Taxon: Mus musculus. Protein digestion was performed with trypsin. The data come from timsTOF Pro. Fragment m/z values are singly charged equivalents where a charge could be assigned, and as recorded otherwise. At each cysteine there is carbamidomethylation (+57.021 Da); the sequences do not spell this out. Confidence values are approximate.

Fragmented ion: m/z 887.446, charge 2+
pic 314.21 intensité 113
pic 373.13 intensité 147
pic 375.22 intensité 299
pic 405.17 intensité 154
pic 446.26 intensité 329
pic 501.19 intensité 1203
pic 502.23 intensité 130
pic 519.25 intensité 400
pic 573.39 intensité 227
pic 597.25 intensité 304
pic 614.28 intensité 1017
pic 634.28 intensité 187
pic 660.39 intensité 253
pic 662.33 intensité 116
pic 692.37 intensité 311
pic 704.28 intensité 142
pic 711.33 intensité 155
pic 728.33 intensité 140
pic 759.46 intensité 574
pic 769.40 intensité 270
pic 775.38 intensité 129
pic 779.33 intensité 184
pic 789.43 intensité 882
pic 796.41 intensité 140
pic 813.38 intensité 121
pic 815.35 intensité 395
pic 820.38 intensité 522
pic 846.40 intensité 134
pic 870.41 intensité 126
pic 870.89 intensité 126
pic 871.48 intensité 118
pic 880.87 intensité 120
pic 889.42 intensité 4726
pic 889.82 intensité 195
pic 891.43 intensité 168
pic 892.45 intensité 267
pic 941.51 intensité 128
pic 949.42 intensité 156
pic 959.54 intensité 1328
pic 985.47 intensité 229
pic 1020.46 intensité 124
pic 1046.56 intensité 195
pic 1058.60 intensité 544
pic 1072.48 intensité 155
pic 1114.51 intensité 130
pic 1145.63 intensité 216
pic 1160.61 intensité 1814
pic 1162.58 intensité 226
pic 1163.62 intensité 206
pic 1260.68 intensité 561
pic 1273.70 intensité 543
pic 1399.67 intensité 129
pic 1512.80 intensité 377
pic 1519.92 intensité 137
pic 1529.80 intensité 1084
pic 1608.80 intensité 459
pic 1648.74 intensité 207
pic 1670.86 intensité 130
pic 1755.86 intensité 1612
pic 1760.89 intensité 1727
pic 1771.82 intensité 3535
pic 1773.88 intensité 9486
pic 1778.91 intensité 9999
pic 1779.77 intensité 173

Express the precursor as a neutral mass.
1772.877 Da, from (m/z − 1.00728) × 2.

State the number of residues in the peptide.
It contains 15 residues.

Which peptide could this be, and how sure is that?
DEQQINSAVEK(hib)AVEK
Confidence: 90%

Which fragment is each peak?
y3 375.22, y4 446.26, y5 660.39, y6 789.43, y8 959.54, y9 1046.56, y10 1160.61, y11 1273.70, y13 1529.80, b4 501.19, b5 614.28, b6 728.33, b7 815.35, b9 985.47, b10 1114.51, b12 1399.67, y7-NH3 871.48, y8-H2O 941.51, y12-H2O²⁺ 692.37, y13-NH3 1512.80, b5-NH3 597.25, parent 1773.88

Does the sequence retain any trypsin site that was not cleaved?
The peptide contains none.